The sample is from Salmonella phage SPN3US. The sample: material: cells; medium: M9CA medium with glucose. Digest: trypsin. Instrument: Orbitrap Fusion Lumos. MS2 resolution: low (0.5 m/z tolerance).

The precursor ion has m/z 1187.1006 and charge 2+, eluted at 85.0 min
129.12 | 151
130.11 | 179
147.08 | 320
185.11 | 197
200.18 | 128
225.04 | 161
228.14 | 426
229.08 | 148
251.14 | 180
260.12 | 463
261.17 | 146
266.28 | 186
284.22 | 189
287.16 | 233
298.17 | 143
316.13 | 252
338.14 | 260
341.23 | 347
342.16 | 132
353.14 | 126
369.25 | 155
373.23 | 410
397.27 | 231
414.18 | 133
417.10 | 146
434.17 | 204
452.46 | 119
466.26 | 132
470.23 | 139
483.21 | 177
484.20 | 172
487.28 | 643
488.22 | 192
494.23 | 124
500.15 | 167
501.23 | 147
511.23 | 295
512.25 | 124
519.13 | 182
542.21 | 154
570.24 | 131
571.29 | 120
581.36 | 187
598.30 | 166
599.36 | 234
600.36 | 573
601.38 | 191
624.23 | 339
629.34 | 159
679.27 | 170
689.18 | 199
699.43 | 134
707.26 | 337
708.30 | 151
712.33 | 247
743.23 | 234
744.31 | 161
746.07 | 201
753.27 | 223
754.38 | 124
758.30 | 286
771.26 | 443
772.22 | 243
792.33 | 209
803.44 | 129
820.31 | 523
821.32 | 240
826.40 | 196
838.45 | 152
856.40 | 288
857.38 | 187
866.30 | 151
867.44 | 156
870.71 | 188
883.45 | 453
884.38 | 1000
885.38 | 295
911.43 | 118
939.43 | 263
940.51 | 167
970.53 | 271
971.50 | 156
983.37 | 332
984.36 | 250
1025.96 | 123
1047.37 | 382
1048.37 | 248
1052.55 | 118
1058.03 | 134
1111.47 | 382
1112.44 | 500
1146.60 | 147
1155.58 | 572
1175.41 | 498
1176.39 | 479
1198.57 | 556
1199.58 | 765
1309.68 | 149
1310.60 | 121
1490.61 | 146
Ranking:
- GNDM(ox)ISHLYQPMSPSVLNLIK (firm, 99%)
Precursor mass error: -0.1 ppm
Share of listed intensity explained: 40%
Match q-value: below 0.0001
Precursor neutral mass: 2372.187 Da
Order not fixed by the main ion series: G1-D3, I5-H7, P11-M12, P14-S15
Annotation: 129.12: y1-H2O, 147.08: y1, 260.12: y2, 287.16: b3, 373.23: y3, 417.10: b4-NH3, 434.17: b4, 470.23: y4-NH3, 487.28: y4, 488.22: y4 isotope, 519.13: a5, 600.36: y5, 601.38: y5 isotope, 699.43: y6, 743.23: a7, 753.27: b7-H2O, 754.38: b7-H2O isotope, 771.26: b7, 772.22: b7 isotope, 856.40: a8, 866.30: b8-H2O, 883.45: y8, 884.38: b8, 885.38: b8 isotope, 970.53: y9, 971.50: y9 isotope, 1047.37: b9, 1048.37: b9 isotope, 1175.41: b10, 1198.57: y11, 1309.68: y12-NH3, 1310.60: y12-NH3 isotope, 1490.61: b13